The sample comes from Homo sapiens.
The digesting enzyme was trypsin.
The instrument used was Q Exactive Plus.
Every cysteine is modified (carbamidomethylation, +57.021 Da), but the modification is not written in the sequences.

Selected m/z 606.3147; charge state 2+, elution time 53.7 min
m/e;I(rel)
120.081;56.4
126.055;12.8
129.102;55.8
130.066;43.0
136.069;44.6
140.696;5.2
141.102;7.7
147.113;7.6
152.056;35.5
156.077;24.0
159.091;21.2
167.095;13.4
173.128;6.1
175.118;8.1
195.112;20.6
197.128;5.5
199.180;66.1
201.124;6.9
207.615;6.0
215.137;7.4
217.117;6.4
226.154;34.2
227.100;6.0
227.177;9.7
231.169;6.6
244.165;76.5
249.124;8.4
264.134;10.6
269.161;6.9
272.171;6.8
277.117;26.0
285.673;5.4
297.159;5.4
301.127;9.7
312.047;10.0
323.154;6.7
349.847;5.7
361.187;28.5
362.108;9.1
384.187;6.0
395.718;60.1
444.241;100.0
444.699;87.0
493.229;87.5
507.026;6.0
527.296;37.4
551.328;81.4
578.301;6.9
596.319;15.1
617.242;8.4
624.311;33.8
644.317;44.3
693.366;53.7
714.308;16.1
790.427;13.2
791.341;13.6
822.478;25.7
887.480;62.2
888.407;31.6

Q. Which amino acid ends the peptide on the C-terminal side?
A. Residue: lysine (K).

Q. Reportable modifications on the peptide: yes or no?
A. Yes: phosphorylation on S6.

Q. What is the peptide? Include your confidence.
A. ILPPPS(ph)PWPK
Confidence: 0.99
Other possibilities: none

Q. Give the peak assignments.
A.
ion	m/z
y1-H2O	129.102
y1	147.113
immonium W	159.091
internal PP	195.112
a2	199.180
y2-H2O	226.154
b2	227.177
y2	244.165
internal PPS(ph)	362.108
y7-H3PO4++	395.718
y8-H3PO4++	444.241
y7++	444.699
y8++	493.229
y4	527.296
y5-H3PO4	596.319
y6-H3PO4	693.366
y7-H3PO4	790.427
y6	791.341
y8-H3PO4	887.480
y7	888.407